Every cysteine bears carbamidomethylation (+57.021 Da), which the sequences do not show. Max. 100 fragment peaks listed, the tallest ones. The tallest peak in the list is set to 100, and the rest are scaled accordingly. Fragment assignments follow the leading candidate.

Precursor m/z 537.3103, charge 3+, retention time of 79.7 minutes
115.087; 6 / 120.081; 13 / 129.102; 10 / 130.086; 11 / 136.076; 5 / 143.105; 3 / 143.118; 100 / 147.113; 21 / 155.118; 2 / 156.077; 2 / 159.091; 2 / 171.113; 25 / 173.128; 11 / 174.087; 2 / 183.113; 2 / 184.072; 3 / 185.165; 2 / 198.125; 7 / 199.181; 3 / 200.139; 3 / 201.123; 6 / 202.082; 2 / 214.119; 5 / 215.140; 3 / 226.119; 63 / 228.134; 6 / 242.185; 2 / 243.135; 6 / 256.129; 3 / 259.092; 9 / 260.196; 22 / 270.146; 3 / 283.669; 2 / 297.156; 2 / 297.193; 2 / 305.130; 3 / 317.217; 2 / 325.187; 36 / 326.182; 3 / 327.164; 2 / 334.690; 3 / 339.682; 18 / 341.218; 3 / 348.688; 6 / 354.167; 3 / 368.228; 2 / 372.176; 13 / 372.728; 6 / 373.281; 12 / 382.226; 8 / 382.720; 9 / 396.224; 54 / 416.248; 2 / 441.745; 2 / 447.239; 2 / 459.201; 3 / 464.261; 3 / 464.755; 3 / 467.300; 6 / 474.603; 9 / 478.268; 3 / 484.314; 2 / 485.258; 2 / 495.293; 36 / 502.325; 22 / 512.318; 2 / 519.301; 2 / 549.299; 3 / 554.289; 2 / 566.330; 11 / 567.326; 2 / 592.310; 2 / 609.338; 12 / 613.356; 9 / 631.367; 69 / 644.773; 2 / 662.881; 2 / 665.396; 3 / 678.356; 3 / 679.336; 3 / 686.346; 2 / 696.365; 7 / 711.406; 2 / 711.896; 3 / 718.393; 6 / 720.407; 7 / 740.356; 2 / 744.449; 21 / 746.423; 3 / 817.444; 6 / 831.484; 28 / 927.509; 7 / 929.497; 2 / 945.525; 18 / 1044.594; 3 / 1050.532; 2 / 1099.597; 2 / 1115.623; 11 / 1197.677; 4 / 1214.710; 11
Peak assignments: y1-H2O 129.102 | y1-NH3 130.086 | a2 143.118 | y1 147.113 | b2 171.113 | int. SL-CO 173.128 | int. NS-CO 174.087 | int. SL-H2O 183.113 | int. NS-H2O 184.072 | int. PQ-CO 198.125 | int. QV-CO 200.139 | int. SL 201.123 | int. NS 202.082 | int. VN 214.119 | int. LE-CO 215.140 | int. PQ 226.119 | int. QV 228.134 | y2-H2O 242.185 | int. LE 243.135 | int. EE 259.092 | y2 260.196 | int. PQV 325.187 | int. LEE-H2O 354.167 | a4 368.228 | int. LEE 372.176 | y6^2+ 372.728 | y3 373.281 | b4 396.224 | y7^2+ 416.248 | y8-H2O^2+ 464.261 | y8-NH3^2+ 464.755 | a5 467.300 | b5-NH3 478.268 | y4-H2O 484.314 | int. LEEL 485.258 | b5 495.293 | y4 502.325 | b6-NH3 549.299 | b6 566.330 | int. PQVAVN 609.338 | y5-H2O 613.356 | y5 631.367 | y12-H2O^2+ 662.881 | b7 665.396 | y13-H2O^2+ 711.406 | y13-NH3^2+ 711.896 | y13^2+ 720.407 | y6 744.449 | y7 831.484 | y8-H2O 927.509 | y8 945.525 | y9 1044.594 | y10 1115.623 | y11-NH3 1197.677 | y11 1214.710
Top hit: GLPQVAVNSLEELLK (near certain, 99%)
Mods: none | Molecular formula: C72H124N18O23 | Calculated mass: 1608.9087 Da | Precursor mass error: +0.2 ppm | Explained intensity: 81% | Cleavages seen: 12 of 14 | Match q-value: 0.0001 | Protein's organism: Psylliodes chrysocephalus | Precursor neutral mass: 1608.909 Da

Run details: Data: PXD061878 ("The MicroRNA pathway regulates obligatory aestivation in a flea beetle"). The analysed material came from Psylliodes chrysocephalus. Conditions of this sample: material: whole body, adult females (pool of 4). Digested with trypsin. Spectra were acquired by HCD fragmentation; the instrument was Q Exactive.